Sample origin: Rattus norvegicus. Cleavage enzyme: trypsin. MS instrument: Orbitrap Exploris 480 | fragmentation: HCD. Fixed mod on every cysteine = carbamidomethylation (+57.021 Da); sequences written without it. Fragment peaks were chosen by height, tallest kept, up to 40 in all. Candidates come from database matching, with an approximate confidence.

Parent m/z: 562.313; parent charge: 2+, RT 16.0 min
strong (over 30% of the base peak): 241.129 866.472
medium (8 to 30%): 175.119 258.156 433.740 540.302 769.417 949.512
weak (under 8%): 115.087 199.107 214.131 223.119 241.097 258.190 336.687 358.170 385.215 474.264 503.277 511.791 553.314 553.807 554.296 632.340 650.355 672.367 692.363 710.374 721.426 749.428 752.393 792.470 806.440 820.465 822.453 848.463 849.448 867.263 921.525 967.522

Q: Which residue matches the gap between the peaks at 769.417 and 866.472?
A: The spacing of 97.055 matches proline (P), whose residue mass is 97.053.

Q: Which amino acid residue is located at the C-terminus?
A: It is arginine (R).

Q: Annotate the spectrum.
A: y1 +R 175.119; y4 +VAE 474.264; y6 +PT 672.367; y6²⁺ 336.687; y7 +P 769.417; y7²⁺ 385.215; y8 +P 866.472; y8²⁺ 433.740; y9²⁺ +R 511.791; b2 +TR 258.156; b6 650.355; b7 +V 749.428; b8 +A 820.465; b9 +E 949.512; y3-NH3 358.170; y7-NH3 752.393; y8-H2O 848.463; y8-NH3 849.448; y9-NH3²⁺ 503.277; b2-NH3 241.129; a8 792.470; prec-H2O²⁺ 553.314; prec-NH3²⁺ 553.807; int. PT 199.107

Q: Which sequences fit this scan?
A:
* TRPPPTVAER - 0.99